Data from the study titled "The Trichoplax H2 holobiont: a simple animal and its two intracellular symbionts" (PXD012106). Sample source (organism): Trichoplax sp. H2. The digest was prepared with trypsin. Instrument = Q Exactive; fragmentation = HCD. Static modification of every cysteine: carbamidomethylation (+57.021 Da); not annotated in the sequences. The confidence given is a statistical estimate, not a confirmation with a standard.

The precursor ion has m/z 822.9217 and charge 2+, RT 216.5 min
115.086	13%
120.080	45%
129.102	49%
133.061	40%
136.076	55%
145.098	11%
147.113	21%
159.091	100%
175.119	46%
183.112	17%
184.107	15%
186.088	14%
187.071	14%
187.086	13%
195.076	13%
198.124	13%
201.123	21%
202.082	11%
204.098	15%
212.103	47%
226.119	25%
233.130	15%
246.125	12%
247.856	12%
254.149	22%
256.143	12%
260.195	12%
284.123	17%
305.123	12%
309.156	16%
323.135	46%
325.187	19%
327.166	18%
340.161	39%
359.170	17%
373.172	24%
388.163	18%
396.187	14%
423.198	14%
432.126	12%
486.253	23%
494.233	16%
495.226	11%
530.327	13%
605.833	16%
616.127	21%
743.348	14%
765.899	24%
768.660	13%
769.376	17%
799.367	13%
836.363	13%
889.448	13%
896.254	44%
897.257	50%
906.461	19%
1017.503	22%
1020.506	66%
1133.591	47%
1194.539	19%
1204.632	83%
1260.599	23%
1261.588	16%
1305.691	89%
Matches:
1) NPQTAINNFDLIER: 0.99
Precursor mass error: +1.3 ppm
Explained intensity: 41%
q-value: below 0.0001
Residues the ladder does not order: N8-D10, L11-E13
Fragment assignments: 175.119 is y1, 530.327 is y4, 906.461 is y7, 1020.506 is y8, 1133.591 is y9, 1204.632 is y10, 1305.691 is y11, 765.899 is y13^2, 212.103 is b2, 340.161 is b3, 889.448 is y7-17, 195.076 is b2-17, 323.135 is b3-17, 423.198 is b4-18, 494.233 is b5-18, 184.107 is a2, 309.156 is PQT-18 internal, 327.166 is PQT internal, 120.080 is imm. F